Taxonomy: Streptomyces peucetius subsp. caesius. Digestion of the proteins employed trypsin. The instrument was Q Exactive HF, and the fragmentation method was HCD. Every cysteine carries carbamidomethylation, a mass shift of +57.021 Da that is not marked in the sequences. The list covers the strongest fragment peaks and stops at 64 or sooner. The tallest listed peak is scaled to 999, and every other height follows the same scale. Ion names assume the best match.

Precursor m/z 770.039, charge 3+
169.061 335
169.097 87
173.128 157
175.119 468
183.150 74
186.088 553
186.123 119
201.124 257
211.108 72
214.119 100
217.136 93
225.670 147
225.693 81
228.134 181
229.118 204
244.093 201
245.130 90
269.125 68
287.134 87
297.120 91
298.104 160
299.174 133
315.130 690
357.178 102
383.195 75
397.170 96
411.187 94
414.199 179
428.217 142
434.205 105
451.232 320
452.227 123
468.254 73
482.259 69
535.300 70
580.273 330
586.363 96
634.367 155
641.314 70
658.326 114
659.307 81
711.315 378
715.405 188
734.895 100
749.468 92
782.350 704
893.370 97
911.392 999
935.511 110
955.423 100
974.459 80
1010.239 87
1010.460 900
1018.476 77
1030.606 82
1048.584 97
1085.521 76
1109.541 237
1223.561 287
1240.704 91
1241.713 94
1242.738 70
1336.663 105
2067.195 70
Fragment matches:
  175.119 y1 +R
  451.232 y3 +FE
  580.273 y4 +E
  711.315 y5 +M
  782.350 y6 +A
  911.392 y7 +E
  1010.460 y8 +V
  1109.541 y9 +V
  1223.561 y10 +N
  1336.663 y11 +L
  186.088 b2 +GQ
  315.130 b3 +E
  414.199 b4 +V
  658.326 b6 +ML
  1085.521 b10
  434.205 y3-NH3
  893.370 y7-H2O
  169.061 b2-NH3
  297.120 b3-H2O
  298.104 b3-NH3
  397.170 b4-NH3
  955.423 b9-NH3
  287.134 a3
  186.123 int NV-CO
  201.124 int EV-CO
  211.108 int EV-H2O
  214.119 int NV
  217.136 int ML-CO
  228.134 int LN
  229.118 int EV
  244.093 int NE
  245.130 int ML
  299.174 int ALN
  357.178 int QEV
  428.217 int LNEA
Interpretation: GQEVMLNEALNVVEAMEFER
Confidence in the match: secure
Calculated monoisotopic mass: 2307.0875 Da; Share of listed intensity explained: 77%; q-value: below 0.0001; Protein: AAA ATPase forming ring-shaped complexes (arc, A0ABY6I318); Residues: 135-154; Measured neutral mass: 2307.095 Da